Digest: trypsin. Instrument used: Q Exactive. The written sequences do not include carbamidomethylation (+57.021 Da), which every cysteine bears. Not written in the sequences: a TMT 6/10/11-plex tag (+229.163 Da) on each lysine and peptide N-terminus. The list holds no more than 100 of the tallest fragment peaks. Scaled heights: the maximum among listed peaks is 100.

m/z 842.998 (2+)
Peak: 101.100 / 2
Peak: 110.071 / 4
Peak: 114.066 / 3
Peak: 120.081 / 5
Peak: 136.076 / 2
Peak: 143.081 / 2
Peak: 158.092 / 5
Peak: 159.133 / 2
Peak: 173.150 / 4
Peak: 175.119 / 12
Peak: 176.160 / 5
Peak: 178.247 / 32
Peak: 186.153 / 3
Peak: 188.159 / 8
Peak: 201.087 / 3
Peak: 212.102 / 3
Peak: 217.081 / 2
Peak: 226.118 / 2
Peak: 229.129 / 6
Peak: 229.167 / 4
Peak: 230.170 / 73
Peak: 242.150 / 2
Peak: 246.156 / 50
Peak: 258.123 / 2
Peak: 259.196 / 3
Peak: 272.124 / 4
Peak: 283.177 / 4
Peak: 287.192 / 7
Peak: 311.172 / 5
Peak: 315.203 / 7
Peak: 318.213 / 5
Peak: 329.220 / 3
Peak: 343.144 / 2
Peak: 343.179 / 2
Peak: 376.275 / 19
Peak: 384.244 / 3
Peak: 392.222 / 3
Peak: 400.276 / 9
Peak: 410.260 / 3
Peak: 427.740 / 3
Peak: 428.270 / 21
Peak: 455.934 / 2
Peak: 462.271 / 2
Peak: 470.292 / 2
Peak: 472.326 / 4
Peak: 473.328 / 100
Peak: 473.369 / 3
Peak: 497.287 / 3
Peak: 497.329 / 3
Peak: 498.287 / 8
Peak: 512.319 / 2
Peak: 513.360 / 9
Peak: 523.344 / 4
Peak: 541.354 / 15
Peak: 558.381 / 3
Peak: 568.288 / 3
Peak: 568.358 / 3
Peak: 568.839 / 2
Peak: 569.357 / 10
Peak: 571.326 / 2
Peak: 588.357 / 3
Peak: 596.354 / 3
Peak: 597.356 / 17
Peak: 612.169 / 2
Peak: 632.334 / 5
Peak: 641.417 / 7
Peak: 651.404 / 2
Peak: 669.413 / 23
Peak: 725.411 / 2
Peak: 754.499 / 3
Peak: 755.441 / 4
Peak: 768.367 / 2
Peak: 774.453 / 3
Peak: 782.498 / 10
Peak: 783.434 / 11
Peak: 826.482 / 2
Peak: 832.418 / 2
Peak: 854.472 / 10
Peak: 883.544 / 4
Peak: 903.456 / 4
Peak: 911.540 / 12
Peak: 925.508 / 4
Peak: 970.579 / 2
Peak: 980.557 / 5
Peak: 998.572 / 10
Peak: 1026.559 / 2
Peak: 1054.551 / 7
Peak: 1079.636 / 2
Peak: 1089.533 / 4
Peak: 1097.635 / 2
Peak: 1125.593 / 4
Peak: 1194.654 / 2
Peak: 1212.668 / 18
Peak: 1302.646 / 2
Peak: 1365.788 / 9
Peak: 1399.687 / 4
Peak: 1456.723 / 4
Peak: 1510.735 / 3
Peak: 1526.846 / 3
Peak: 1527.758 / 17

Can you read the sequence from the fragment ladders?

A precursor at m/z 842.998 with charge 2+ means a neutral mass of 1683.981 Da.

y ladder from the C-terminus, baseline water + proton = 19.018:
y1 376.275: +357.257 = K(+229.16)
y2 473.328: +97.053 = P
y3 588.357: +115.029 = D
y? 774.453: +186.096 = a gap that may be W, or S + V (this step gives no order)
MH+ - last y ion: 910.54 = a stretch that the mass alone does not identify

Beginning at a proton (1.007), read the b ions from the N-terminus:
b2 428.270: +427.263 = a gap that may be P + T, after taking off the terminal +229.16 (this step gives no order)
b3 541.354: +113.084 = L/I
b4 669.413: +128.059 = Q
b5 782.498: +113.085 = L/I
b6 911.540: +129.042 = E
b7 998.572: +87.032 = S
b8 1097.635: +99.063 = V
b9 1212.668: +115.033 = D
Beyond the last b ion, up to the whole peptide (MH+, less water): 454.31 = a gap that may be K(+229.16) + P (this step gives no order)

These singly charged ions give only part of the sequence: <427.263>LQLESVDPK. Read L as L or I.

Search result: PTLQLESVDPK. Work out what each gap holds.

427.263 Da is [+229.1629]-PT, whose residues add up to 427.263.
Whole peptide: calculated 1683.981 Da, measured 1683.981.

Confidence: very strong, 99%
Matched peaks: 473.328 is y2; 230.170 is intact tag; 669.413 is b4; 428.270 is b2; 376.275 is y1; 1212.668 is b9; 541.354 is b3; 911.540 is b6; 782.498 is b5; 998.572 is b7; 400.276 is a2; 513.360 is a3; 641.417 is a4; 980.557 is b7-H2O; 883.544 is a6; 523.344 is b3-H2O; 588.357 is y3; 754.499 is a5; 774.453 is y5; 410.260 is b2-H2O; 1097.635 is b8; 970.579 is a7; 1194.654 is b9-H2O; 1079.636 is b8-H2O; 571.326 is y3-NH3; 651.404 is b4-H2O